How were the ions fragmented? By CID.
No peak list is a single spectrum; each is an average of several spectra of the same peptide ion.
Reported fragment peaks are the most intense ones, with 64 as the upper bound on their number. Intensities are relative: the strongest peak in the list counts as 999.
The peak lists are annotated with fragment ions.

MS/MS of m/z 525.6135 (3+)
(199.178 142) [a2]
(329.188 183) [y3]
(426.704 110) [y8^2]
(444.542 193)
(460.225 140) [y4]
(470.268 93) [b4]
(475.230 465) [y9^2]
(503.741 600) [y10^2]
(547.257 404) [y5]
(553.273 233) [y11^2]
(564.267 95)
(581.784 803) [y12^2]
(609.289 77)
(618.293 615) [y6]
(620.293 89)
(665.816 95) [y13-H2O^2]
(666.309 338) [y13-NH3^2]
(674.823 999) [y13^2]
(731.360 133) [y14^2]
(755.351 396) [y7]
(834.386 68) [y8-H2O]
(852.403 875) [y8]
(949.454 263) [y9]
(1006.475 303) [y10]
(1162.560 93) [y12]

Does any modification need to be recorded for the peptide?
None to report.

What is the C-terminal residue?
Arginine, symbol R.

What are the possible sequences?
LIWGVGPPHASMPGR
Probability: 99%

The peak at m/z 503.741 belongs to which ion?
The ion observed at m/z 503.741 is y10^2. It represents the last 10 residues (GPPHASMPGR), charge 2+.

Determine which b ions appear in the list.
b4.